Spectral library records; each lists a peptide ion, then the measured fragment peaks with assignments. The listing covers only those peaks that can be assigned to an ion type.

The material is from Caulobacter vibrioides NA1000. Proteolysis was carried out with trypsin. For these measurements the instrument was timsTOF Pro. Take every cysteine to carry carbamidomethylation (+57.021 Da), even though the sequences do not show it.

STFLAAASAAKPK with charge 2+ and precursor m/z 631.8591
230.113 70 AAS internal
244.164 118 y2
301.149 142 AAAS internal
318.142 745 b3-H2O
332.196 122 FLA internal
336.151 473 b3
362.207 104 TFL internal
372.260 186 y3
431.229 85 b4-H2O
443.293 117 y4
449.242 225 b4
492.281 86 a5
502.264 68 b5-H2O
514.336 124 y5
520.276 174 b5
537.820 95 y11++
573.303 84 b6-H2O
591.325 77 b6
601.365 510 y6
672.403 397 y7
743.441 988 y8
796.469 89 y9-H2O
814.475 999 y9
927.559 425 y10
1074.633 198 y11
1262.713 463 p
Estimated confidence: almost certain, 99%

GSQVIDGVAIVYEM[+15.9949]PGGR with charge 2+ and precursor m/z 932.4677
273.118 422 b3
344.191 91 a4
372.186 620 b4
386.214 309 y4
428.252 103 SQVI internal
456.245 93 QVID internal
457.275 119 a5
485.272 363 b5
533.248 307 y5
600.304 320 b6
657.319 234 b7
662.292 308 y6
756.388 519 b8
825.356 563 y7
827.423 146 b9
924.431 688 y8
940.505 155 b10
973.512 134 y9-CH4SO
1037.506 563 y9
1044.544 99 y10-CH4SO
1108.545 999 y10
1264.634 273 y12
1379.663 301 y13
Estimated confidence: almost certain, 99%